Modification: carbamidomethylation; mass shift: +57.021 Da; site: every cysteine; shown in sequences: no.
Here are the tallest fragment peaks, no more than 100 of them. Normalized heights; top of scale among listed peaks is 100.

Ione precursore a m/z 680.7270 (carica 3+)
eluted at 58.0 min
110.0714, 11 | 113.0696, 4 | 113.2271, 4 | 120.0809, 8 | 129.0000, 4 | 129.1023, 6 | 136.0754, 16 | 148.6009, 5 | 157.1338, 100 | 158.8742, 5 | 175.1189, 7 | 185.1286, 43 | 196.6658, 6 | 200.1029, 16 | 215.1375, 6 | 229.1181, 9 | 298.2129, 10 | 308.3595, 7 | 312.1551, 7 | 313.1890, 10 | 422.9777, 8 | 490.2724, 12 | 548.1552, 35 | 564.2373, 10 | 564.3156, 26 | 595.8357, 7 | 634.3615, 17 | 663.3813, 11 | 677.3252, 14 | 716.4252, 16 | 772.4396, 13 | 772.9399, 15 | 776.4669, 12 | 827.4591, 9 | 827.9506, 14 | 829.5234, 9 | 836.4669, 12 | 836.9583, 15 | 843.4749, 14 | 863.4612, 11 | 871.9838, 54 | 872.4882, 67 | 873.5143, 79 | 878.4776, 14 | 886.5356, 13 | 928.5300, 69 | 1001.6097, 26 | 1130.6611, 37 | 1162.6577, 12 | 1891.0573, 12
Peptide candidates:
  AILAQLYHEKPLVFLER, probability 99%
Error: +1.2 ppm; Source protein: Coiled-coil domain-containing protein 97 (CCDC97, Q96F63); Protein positions: 94-110; Protein's organism: Homo sapiens; Measured neutral mass: 2039.159 Da; Order not shown by the fragments: A1-I2, L6-Y7, F14-E16
Ion assignments:
m/z 175.1189: y1
m/z 564.3156: y4
m/z 663.3813: y5
m/z 776.4669: y6
m/z 873.5143: y7
m/z 1001.6097: y8
m/z 1130.6611: y9
m/z 634.3615: y10 2+
m/z 772.4396: y12 2+
m/z 836.4669: y13 2+
m/z 871.9838: y14 2+
m/z 928.5300: y15 2+
m/z 185.1286: b2
m/z 298.2129: b3
m/z 827.4591: y13-H2O 2+
m/z 827.9506: y13-NH3 2+
m/z 863.4612: y14-NH3 2+
m/z 157.1338: a2
m/z 200.1029: internal-AQ
m/z 313.1890: internal-LAQ
m/z 110.0714: Imm-H
m/z 120.0809: Imm-F
m/z 136.0754: Imm-Y
m/z 772.9399: y12 2+ iso1
m/z 872.4882: y14 2+ iso1

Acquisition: The sample is from Homo sapiens. How were the ions fragmented? By HCD.